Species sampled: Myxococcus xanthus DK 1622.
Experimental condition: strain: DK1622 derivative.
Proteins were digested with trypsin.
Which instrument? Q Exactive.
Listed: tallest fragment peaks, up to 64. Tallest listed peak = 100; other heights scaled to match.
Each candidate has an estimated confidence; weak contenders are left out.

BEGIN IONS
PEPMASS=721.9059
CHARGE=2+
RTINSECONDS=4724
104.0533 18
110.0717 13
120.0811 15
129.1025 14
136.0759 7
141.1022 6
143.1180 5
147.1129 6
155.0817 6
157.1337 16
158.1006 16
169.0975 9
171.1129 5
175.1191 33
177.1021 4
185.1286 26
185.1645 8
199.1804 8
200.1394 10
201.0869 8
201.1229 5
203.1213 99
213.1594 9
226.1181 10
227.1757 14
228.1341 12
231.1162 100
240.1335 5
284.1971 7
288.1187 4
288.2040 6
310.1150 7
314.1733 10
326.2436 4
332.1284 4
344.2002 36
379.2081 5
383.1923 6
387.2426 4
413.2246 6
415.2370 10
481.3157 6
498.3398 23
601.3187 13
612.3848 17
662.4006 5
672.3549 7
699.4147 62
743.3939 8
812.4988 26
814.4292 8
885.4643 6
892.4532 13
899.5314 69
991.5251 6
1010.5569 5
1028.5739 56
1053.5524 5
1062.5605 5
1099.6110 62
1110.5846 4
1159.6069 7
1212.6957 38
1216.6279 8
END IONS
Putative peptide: MVLAESISNPLLR (confident)
Elemental formula: C63H111N17O19S
Monoisotopic mass: 1441.7963 Da
Bond coverage: 10 of 12
Protein match: Cys/Met metabolism PLP-dependent enzyme (MXAN_1955, Q1DAY0)
Taxon: Myxococcus xanthus
Order not shown by the fragments: M1-V2, P10-L11
Annotated peaks: 104.0533 is immonium M, 157.1337 is int(LA-CO), 175.1191 is y1+, 185.1286 is int(LA), 185.1645 is int(VL-CO), 199.1804 is int(LL-CO), 201.0869 is int(AE), 201.1229 is int(SI), 203.1213 is a2+, 213.1594 is int(VL), 227.1757 is int(LL), 231.1162 is b2+, 284.1971 is int(VLA), 288.1187 is int(AES), 288.2040 is y2+, 314.1733 is int(LAE), 344.2002 is b3+, 387.2426 is a4+, 415.2370 is b4+, 481.3157 is y4-NH3+, 498.3398 is y4+, 612.3848 is y5+, 699.4147 is y6+, 812.4988 is y7+, 899.5314 is y8+, 1010.5569 is y9-H2O+, 1028.5739 is y9+, 1099.6110 is y10+, 1212.6957 is y11+
Likely co-fragmented peptide: NLGPAVDDLNFIR (2+), giving 228.1341 is b2+, 662.4006 is y5+, 892.4532 is y7+, 991.5251 is y8+, 1062.5605 is y9+, 1159.6069 is y10+, 1216.6279 is y11+